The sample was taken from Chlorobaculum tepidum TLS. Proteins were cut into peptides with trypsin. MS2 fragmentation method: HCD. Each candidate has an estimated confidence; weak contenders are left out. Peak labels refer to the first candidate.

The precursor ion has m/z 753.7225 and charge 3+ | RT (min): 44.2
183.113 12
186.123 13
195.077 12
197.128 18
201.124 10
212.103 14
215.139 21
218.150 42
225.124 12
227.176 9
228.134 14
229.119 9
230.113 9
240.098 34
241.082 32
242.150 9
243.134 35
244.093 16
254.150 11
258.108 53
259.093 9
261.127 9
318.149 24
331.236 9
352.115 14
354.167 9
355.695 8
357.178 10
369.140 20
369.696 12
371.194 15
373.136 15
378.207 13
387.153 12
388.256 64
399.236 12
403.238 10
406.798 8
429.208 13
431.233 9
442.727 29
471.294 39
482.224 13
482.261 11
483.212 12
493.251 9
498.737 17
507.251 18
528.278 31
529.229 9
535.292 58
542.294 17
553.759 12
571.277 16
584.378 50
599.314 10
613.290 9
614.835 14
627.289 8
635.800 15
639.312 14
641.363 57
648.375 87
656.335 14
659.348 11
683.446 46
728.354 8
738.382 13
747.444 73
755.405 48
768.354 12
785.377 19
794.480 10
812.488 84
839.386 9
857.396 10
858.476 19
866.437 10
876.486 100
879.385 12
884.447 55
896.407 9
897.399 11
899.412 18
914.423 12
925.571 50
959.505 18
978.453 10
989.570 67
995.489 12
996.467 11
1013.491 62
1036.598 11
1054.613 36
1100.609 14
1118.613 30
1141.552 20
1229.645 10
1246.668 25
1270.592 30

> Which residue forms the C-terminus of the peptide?
K = lysine.

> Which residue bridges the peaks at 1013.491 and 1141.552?
Between the peaks lies a gap of 128.061, matching glutamine (Q), for which the residue mass is 128.059.

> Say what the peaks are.
876.486 y8; 648.375 y6; 812.488 y8-CH4SO; 747.444 y7; 989.570 y9; 388.256 y4; 1013.491 b10; 535.292 y5; 641.363 b7; 884.447 b9; 258.108 int EQ; 584.378 y6-CH4SO; 925.571 y9-CH4SO; 755.405 b8; 683.446 y7-CH4SO; 218.150 y2; 471.294 y5-CH4SO; 1054.613 y10-CH4SO; 243.134 int EL; 240.098 int EQ-H2O; 241.082 int EE-H2O; 528.278 b6; 1118.613 y10; 1270.592 b12; 442.727 b9 2+; 1246.668 y11; 318.149 int LM(ox)G; 215.139 int EL-CO; 369.140 int EEQ-H2O; 1141.552 b11; 858.476 y8-H2O; 507.251 b10 2+; 498.737 b10-NH3 2+; 244.093 int NE; 571.277 b11 2+; 371.194 int QEL; 635.800 b12 2+; 373.136 int NEE; 228.134 int LN; 1100.609 y10-H2O; 614.835 y11-H2O 2+; 186.123 a3; 378.207 b8 2+; 738.382 b8-NH3; 399.236 b5; 995.489 b10-H2O; 387.153 int EEQ; 369.696 b8-NH3 2+; 225.124 int EL-H2O; 996.467 b10-NH3; 1229.645 y11-NH3; 201.124 y2-NH3; 357.178 int ELN; 431.233 int LM(ox)GL; 230.113 int EQ-CO; 331.236 y3; 242.150 int GLA; 261.127 int LM(ox); 259.093 int EE; 229.119 int EV; 627.289 b12-NH3 2+

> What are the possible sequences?
VGGKGELNEEQELEVLM(ox)GLAK
Certainty: 99%

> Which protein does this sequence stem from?
GatB/Yqey family protein (CT0607, Q8KES5), residues 42 to 62.

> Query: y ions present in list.
y2, y3, y4, y5, y6, y7, y8, y9, y10 and y11.